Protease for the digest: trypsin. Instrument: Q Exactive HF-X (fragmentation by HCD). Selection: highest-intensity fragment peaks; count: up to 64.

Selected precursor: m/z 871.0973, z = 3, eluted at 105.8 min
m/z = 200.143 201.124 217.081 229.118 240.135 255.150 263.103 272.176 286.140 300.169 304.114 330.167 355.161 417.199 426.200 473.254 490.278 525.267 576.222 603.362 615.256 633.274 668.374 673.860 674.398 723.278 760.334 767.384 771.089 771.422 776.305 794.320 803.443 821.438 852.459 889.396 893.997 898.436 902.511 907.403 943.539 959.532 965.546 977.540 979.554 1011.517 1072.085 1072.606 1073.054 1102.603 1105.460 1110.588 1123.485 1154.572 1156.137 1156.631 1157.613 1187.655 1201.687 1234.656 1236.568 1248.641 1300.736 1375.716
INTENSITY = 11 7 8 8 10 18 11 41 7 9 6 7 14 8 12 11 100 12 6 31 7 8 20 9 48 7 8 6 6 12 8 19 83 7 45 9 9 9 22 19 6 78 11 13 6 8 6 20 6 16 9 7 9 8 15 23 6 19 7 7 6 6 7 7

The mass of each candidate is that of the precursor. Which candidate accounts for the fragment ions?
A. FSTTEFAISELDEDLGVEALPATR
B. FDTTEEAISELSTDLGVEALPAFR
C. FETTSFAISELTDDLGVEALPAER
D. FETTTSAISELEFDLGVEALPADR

(B)

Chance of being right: 0.99
Fragment annotation: int. IS (201.124) | int. DT (217.081) | int. DL (229.118) | b2 (263.103) | int. DLG (286.140) | int. STD (304.114) | int. ISE (330.167) | int. SELS (417.199) | y4-NH3 (473.254) | y4 (490.278) | b5-H2O (576.222) | y5 (603.362) | y6 (674.398) | b6 (723.278) | b7-H2O (776.305) | b7 (794.320) | y7 (803.443) | b8-H2O (889.396) | y8 (902.511) | b8 (907.403) | y9 (959.532) | y10 (1072.606) | b10-H2O (1105.460) | b10 (1123.485) | y11 (1187.655) | b11 (1236.568) | y13 (1375.716)
Probably co-isolated: WLPAADAVLEMIVVHLPSPPQAQK [z=3] - b2 (300.169) | y6 (668.374) | y8 (852.459) | y9 (965.546) | y10 (1102.603) | y12 (1300.736)